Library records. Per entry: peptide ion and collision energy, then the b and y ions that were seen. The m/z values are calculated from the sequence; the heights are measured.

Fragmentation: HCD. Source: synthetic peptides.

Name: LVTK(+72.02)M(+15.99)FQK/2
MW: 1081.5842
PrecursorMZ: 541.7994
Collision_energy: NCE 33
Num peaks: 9
147.113 32 y1+
213.160 42 b2+
275.171 8 y2+
422.240 13 y3+
435.723 10 y6++
569.275 27 y4+
769.391 19 y5+
870.439 100 y6+
969.507 9 y7+

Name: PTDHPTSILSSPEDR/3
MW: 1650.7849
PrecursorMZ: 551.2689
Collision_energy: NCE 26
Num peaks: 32
175.119 5 y1+
199.108 1 b2+
258.624 24 y4++
290.146 5 y2+
302.140 8 y5++
314.135 1 b3+
325.151 6 b6++
345.656 2 y6++
368.667 13 b7++
402.198 11 y7++
419.188 4 y3+
425.209 19 b8++
451.194 9 b4+
458.740 1 y8++
481.751 12 b9++
516.241 62 y4+
525.267 9 b10++
568.783 1 b11++
601.307 3 y11++
603.273 33 y5+
649.294 2 b6+
690.305 100 y6+
727.350 2 y13++
736.326 15 b7+
777.873 3 y14++
803.389 29 y7+
849.410 49 b8+
916.473 2 y8+
962.494 11 b9+
1003.505 6 y9+
1049.526 3 b10+
1136.558 2 b11+

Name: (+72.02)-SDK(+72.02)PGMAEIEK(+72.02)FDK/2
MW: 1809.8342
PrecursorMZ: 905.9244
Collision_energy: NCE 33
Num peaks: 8
147.113 100 y1+
262.140 85 y2+
409.208 75 y3+
609.324 62 y4+
738.367 83 y5+
851.451 63 y6+
980.494 32 y7+
1051.531 58 y8+

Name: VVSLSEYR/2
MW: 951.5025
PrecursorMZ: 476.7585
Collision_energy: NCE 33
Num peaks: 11
175.119 8 y1+
199.144 16 b2+
286.176 4 b3+
334.174 1 y5++
338.182 15 y2+
399.260 1 b4+
467.225 2 y3+
554.257 16 y4+
667.341 10 y5+
754.373 100 y6+
853.441 12 y7+

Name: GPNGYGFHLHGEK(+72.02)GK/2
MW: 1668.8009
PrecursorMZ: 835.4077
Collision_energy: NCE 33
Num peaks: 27
147.113 18 y1+
155.081 22 b2+
204.134 29 y2+
269.124 21 b3+
326.146 25 b4+
404.250 71 y3+
489.209 11 b5+
533.293 16 y4+
590.314 96 y5+
591.307 25 y10++
701.349 32 y12++
727.373 100 y6+
758.371 11 y13++
806.897 11 y14++
830.358 32 b8+
840.457 45 y7+
943.442 27 b9+
977.516 53 y8+
1080.501 28 b10+
1124.585 25 y9+
1137.522 8 b11+
1181.606 77 y10+
1266.565 25 b12+
1344.670 20 y11+
1401.691 24 y12+
1466.681 8 b13+
1515.734 18 y13+

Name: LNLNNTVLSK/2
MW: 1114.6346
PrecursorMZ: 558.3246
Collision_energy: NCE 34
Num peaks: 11
147.113 20 y1+
228.134 100 b2+
234.145 45 y2+
341.218 7 b3+
347.229 44 y3+
446.297 15 y4+
547.345 17 y5+
661.388 30 y6+
775.431 66 y7+
888.515 66 y8+
1002.558 26 y9+

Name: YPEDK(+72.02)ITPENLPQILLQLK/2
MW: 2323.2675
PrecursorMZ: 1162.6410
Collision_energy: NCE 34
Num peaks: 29
147.113 9 y1+
260.197 16 y2+
261.123 20 b2+
388.255 20 y3+
390.166 18 b3+
501.340 33 y4+
505.193 37 b4+
614.424 33 y5+
630.293 2 b10++
686.835 11 b11++
705.309 62 b5+
727.508 13 y6+
818.393 36 b6+
855.566 3 y7+
855.933 3 b14++
919.441 29 b7+
952.619 87 y8+
1016.494 2 b8+
1065.703 12 y9+
1145.536 5 b9+
1179.746 11 y10+
1259.579 11 b10+
1308.789 5 y11+
1372.663 31 b11+
1405.841 100 y12+
1506.889 51 y13+
1597.774 5 b13+
1619.973 15 y14+
1820.089 3 y15+

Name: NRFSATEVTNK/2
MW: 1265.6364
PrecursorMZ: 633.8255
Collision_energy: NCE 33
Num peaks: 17
147.113 22 y1+
261.156 33 y2+
271.151 6 b2+
362.203 23 y3+
403.693 3 b7++
461.272 8 y4+
503.751 6 b9++
505.252 4 b4+
576.289 8 b5+
677.337 14 b6+
691.362 2 y6+
806.379 100 b7+
849.431 3 y8+
905.448 35 b8+
996.500 5 y9+
1006.495 23 b9+
1120.538 15 b10+

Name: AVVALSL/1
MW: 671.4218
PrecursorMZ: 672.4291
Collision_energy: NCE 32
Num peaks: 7
171.113 44 b2+
219.134 25 y2+
270.181 90 b3+
332.218 6 y3+
341.218 100 b4+
454.302 16 b5+
541.334 4 b6+

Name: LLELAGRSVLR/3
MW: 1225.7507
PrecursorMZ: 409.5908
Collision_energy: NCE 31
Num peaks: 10
175.119 12 y1+
227.175 6 b2+
344.217 2 y6++
356.218 2 b3+
379.735 7 y7++
436.277 25 y8++
474.303 3 y4+
500.799 100 y9++
557.341 53 y10++
939.562 1 b9+